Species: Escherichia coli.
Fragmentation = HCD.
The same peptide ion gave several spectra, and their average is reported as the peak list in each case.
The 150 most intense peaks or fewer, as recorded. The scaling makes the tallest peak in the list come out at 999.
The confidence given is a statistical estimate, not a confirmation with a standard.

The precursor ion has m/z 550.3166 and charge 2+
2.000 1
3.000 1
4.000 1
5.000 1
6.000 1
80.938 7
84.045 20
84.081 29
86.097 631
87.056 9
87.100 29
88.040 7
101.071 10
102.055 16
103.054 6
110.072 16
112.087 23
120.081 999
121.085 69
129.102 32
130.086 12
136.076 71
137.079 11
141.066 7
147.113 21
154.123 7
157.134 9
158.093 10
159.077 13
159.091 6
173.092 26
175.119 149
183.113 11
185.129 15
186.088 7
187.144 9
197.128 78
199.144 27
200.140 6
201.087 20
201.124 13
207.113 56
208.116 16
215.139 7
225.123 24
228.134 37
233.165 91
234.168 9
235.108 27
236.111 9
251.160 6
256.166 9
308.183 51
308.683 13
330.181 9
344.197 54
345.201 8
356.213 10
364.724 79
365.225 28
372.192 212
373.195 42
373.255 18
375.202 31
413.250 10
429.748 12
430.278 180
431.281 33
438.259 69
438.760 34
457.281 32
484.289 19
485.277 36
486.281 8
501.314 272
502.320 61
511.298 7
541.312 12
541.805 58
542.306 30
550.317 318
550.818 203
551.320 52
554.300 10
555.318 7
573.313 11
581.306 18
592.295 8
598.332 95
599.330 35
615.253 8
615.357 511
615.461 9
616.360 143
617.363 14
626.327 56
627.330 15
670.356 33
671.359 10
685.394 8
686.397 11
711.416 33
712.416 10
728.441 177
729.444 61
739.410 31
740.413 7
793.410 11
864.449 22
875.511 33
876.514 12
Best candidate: Q[Gln->pyro-Glu]LFLANLAAR
Confidence in the match: low, 50%
Runners-up: Q[Gln->pyro-Glu]LFLNALAAR - low, 45%
Two adjacent residues could be the other way round.
Matched peaks for the first candidate:
ion	m/z
y1+	175.119
y4+	430.278
y6+	615.357
y6++	308.183
y7+	728.441
y7++	364.724
y8+	875.511
y8++	438.259
b2+	225.123
b3+	372.192
b4+	485.277
b6+	670.356
y1-NH3+	158.093
y4-NH3+	413.250
y6-NH3+	598.332
y7-NH3+	711.416
y7-NH3++	356.213
y8-NH3++	429.748
b2-H2O+	207.113
a1+	84.045
a2+	197.128
a3+	344.197
a4+	457.281
precursor-H2O++	541.312
precursor-NH3++	541.805
precursor++	550.317
LA-CO internal	157.134
LA internal	185.129
AN internal	186.088
NL-CO internal	200.140
NL internal	228.134
LAA internal	256.166
imm L/I	86.097
imm N	87.056
imm R-NH3	112.087
imm F	120.081
imm L/I M+1	87.100
imm F M+1	121.085
b2-H2O+ M+1	208.116
y6++ M+1	308.683
a3+ M+1	345.201
y7++ M+1	365.225
b3+ M+1	373.195
y4+ M+1	431.281
y8++ M+1	438.760
b4+ M+1	486.281
precursor-NH3++ M+1	542.306
precursor++ M+1	550.818
precursor++ M+2	551.320
y6-NH3+ M+1	599.330
y6+ M+1	616.360
y6+ M+2	617.363
b6+ M+1	671.359
y7-NH3+ M+1	712.416
y7+ M+1	729.444
y8+ M+1	876.514